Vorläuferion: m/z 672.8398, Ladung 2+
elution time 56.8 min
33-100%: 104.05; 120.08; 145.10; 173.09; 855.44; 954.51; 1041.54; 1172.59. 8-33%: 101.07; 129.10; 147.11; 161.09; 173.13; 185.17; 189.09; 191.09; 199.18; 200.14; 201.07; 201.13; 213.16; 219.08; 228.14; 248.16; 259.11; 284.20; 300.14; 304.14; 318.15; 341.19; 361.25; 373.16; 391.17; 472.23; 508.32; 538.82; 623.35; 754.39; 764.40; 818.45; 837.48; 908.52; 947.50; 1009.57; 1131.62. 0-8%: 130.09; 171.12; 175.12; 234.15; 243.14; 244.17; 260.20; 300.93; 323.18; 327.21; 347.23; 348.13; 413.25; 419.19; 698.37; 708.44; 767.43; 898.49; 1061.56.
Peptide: TAMSVTMDFLTK
ID confidence: confident, 99%
Mods: none; Formula: C58H97N13O19S2; Monoisotopic mass: 1343.6465 Da; Precursor error: +13.8 ppm; Explained intensity: 67%; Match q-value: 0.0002; Organism: Brochothrix thermosphacta; Neutral mass: 1343.665 Da; Stretches of unproven order: T1-A2
Peak annotations: {"104.05": "M immonium", "120.08": "F immonium", "129.10": "y1-18", "130.09": "y1-17", "145.10": "a2", "147.11": "y1", "173.09": "b2", "173.13": "int. VT-28", "191.09": "int. MS-28", "201.07": "int. MS-18", "201.13": "int. VT", "219.08": "int. MS", "248.16": "y2", "304.14": "b3", "348.13": "int. TMD", "361.25": "y3", "373.16": "b4-18", "391.17": "b4", "472.23": "b5-18", "508.32": "y4", "623.35": "y5", "754.39": "y6", "855.44": "y7", "954.51": "y8", "1041.54": "y9", "1172.59": "y10"}
Likely also present: LVALEGLAFDAPK [z=2] - b2 213.16, y2 244.17, b3 284.20, y8 818.45, y9 947.50, y11 1131.62

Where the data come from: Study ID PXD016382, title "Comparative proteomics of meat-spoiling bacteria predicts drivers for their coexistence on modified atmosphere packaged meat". Sample conditions: material: bacterial cells; medium: meat simulation medium; time: exponential growth phase. Enzymatic digestion was performed using trypsin. Measured on Q Exactive HF-X (HCD).